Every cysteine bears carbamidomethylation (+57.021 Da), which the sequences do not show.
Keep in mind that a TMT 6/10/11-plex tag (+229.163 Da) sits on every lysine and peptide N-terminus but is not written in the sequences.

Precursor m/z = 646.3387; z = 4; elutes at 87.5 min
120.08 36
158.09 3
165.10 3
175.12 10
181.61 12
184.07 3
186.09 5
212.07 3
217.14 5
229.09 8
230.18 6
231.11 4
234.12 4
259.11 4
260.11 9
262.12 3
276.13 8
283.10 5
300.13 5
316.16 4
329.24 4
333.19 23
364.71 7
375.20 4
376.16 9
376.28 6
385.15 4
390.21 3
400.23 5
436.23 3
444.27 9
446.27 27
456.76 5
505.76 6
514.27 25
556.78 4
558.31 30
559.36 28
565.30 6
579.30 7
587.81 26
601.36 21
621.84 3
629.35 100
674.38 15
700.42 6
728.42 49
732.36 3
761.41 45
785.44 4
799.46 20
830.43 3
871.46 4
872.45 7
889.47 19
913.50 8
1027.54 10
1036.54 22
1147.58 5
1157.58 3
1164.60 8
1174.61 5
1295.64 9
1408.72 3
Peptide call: VDGGAVANNFLMQFQSDILGTR, probability 0.99
Modifications: only the fixed ones | Formula: C110[13C]4H181N30[15N]O35S | Calculated mass: 2581.3162 Da | Share of listed intensity explained: 73% | Bond coverage: 17 of 21 | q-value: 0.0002 | Stretches of unproven order: V1-G4, G20-T21
Interpreted peaks: b(5) = 629.35, b(6) = 728.42, y(7) = 761.41, F immonium = 120.08, b(4) = 558.31, y(5) = 559.36, y(4) = 446.27, y(3) = 333.19, y(9) = 1036.54, b(7) = 799.46, y(8) = 889.47, y(6) = 674.38, b(9) = 1027.54, y(1) = 175.12, int. NNF = 376.16, int. MQ = 260.11, y(11) = 1295.64, b(8) = 913.50, int. QF = 276.13, int. NN = 229.09, y(10) = 1164.60, y(8)-17 = 872.45, b(10) = 1174.61, y(10)-17 = 1147.58, int. AN = 186.09, int. ANN = 300.13, int. NF-28 = 234.12, y(8)-18 = 871.46, int. NFL = 375.20, y(3)-17 = 316.16, b(10)-17 = 1157.58, y(12) = 1408.72, int. NF = 262.12, y(1)-17 = 158.09, y(8)-18^2+ = 436.23

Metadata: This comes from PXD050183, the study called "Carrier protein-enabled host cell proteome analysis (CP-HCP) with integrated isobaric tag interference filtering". Organism: Escherichia coli. Sample conditions: strain: DH5-alpha; material: cell lysate digest; medium: LB broth. Proteins were subjected to digestion with trypsin. How were the spectra acquired? On Orbitrap Fusion, using HCD.